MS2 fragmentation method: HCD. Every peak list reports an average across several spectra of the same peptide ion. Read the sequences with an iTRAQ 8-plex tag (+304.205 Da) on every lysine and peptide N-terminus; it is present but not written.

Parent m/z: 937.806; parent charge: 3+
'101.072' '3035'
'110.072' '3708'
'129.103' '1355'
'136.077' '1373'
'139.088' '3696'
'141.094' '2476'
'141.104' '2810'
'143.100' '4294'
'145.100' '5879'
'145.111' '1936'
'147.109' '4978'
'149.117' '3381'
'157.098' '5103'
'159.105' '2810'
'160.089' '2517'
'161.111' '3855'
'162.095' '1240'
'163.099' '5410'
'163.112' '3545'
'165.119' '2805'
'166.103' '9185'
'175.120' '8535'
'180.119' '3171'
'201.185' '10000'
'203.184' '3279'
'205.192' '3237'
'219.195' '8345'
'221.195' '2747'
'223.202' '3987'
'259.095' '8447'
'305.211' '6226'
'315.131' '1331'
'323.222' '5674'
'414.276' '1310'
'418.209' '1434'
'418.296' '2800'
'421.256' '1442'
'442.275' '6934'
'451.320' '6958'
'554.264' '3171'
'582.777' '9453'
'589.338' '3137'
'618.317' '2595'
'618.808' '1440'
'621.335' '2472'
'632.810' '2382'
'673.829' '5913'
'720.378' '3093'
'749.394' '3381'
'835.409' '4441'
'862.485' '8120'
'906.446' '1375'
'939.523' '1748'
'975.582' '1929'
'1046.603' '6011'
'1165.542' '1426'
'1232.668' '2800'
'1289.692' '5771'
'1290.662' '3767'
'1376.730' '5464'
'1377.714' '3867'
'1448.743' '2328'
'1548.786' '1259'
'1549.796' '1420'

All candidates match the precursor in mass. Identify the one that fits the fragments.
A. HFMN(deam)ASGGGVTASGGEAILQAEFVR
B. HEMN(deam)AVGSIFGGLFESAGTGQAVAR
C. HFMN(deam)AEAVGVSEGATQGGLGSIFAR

A, HFMN(deam)ASGGGVTASGGEAILQAEFVR. For the b and y ions, the match counts are 19 for A, 3 for B and 9 for C.

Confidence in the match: confident
Peak annotations:
- Q immonium, 101.072
- H immonium, 110.072
- y1, 175.120
- whole tag, 305.211
- int GGEA, 315.131
- a1, 414.276
- b4²⁺, 418.209
- y3, 421.256
- b1, 442.275
- b8²⁺, 554.264
- b9²⁺, 582.777
- b2, 589.338
- y5, 621.335
- b11-H2O²⁺, 673.829
- b3, 720.378
- y6, 749.394
- b4, 835.409
- y7, 862.485
- b5, 906.446
- y8, 975.582
- y9, 1046.603
- y11, 1232.668
- y12, 1289.692
- y13, 1376.730
- y13 isotope, 1377.714
- y15, 1548.786
- y15 isotope, 1549.796